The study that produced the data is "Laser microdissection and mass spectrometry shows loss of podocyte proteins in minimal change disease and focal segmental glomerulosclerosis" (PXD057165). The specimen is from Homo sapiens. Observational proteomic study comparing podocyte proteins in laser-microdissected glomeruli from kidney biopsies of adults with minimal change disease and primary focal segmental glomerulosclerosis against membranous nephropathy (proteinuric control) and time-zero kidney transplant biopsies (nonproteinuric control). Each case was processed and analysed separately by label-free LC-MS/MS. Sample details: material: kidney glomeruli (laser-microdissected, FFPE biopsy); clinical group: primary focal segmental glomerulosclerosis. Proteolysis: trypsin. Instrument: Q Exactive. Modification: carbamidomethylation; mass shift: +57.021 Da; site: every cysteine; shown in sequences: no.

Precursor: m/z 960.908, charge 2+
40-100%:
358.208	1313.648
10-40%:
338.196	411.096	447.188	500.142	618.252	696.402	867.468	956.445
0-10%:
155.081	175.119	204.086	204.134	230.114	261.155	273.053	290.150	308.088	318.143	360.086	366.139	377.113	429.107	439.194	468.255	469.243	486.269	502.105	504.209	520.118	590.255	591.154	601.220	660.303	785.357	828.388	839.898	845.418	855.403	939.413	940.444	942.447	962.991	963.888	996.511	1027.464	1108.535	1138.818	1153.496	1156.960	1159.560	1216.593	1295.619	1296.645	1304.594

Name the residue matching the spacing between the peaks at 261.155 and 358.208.
Spacing 97.053 -> proline (P), residue mass 97.053.

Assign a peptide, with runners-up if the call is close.
CESCAPGYEGNPIQPGGK
How sure: highly likely

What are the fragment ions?
155.081 int PG, 204.134 y2, 261.155 y3, 318.143 int PGY, 358.208 y4, 377.113 b3, 447.188 int PGYE, 469.243 y5-NH3, 486.269 y5, 504.209 int PGYEG, 618.252 int PGYEGN, 696.402 y7, 867.468 y9, 996.511 y10, 1159.560 y11, 1216.593 y12, 1313.648 y13

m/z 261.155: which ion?
It is y3 at m/z 261.155: the last 3 residues (GGK), charge 1+.